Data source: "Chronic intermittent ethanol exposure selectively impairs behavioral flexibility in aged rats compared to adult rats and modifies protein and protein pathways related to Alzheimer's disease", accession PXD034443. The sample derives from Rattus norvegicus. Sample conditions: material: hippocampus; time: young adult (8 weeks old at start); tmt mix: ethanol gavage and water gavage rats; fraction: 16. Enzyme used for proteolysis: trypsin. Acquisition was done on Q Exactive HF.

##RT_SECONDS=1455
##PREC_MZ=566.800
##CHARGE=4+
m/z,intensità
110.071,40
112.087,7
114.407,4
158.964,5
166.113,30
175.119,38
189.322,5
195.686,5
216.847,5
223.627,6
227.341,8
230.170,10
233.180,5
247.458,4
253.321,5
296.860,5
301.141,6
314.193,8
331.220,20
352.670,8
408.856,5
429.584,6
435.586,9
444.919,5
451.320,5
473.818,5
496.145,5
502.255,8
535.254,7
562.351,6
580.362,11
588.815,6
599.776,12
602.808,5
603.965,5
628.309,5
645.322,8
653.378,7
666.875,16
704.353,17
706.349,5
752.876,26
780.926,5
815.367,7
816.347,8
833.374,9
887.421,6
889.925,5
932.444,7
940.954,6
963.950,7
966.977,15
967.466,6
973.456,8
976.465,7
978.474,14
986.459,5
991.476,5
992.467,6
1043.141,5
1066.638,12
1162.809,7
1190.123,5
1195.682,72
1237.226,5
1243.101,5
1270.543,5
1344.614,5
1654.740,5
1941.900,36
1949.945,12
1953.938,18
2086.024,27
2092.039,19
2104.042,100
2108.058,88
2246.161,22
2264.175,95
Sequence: (tmtpro)-K(tmtpro)AEEEHVEEEDRR (99%)
Formula: C82[13C]14H156N24[15N]4O34
Intensity explained: 39%
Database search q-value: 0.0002
Order taken from the database: K1-E4
What each peak is: {"imm(H)": 110.071, "imm(R-NH3)": 112.087, "y2²⁺": 166.113, "y1": 175.119, "y3²⁺": 223.627, "y2-NH3": 314.193, "y2": 331.220, "y5²⁺": 352.670, "b6³⁺": 444.919, "y8²⁺": 535.254, "y9²⁺": 599.776, "b11³⁺": 645.322, "b6²⁺": 666.875, "b8²⁺": 780.926, "y6-H2O": 815.367, "y6-NH3": 816.347, "y6": 833.374, "y7": 932.444, "b4": 1066.638, "b5": 1195.682, "precursor": 2264.175}